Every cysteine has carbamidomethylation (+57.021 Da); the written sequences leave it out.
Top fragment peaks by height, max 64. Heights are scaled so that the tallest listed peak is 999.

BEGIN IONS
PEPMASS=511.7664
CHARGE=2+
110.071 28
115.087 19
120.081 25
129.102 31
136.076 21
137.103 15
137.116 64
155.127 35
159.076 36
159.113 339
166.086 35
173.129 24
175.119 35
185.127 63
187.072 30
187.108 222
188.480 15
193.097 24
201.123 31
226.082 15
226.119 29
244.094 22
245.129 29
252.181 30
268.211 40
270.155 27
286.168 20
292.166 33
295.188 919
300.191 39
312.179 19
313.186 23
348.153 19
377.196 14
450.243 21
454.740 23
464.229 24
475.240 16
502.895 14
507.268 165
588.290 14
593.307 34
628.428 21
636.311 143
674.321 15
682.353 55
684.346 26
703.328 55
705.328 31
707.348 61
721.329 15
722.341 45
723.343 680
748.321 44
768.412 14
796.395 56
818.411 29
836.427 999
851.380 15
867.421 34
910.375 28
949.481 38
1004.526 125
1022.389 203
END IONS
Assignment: VSLSEGQFR (65%) or VSSLEGQFR (5%)
Two adjacent residues could be the other way round.
Fragment annotation (top candidate): y1 (175.119) | y3 (450.243) | y4 (507.268) | y5 (636.311) | y6 (723.343) | y7 (836.427) | b2 (187.108) | b3 (300.191) | y6-H2O (705.328) | y7-H2O (818.411) | a2 (159.113) | internal-EG-CO (159.076) | internal-SL-CO (173.129) | internal-EG (187.072) | internal-SL (201.123) | immonium F (120.081)

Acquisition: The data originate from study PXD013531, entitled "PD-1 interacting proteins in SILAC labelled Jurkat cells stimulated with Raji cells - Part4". The sample was obtained from Homo sapiens. The sample: strain: Jurkat T cells with heavy-labelled Raji B cells; material: PD-1-OST affinity-purified complexes from cell lysate; extract: Strep-Tactin affinity purification. Protease for the digest: trypsin. The mass spectrometer was Orbitrap Fusion Lumos. Peaks come from MaxQuant's processed lists, in which most multiply charged fragments are given as 1+.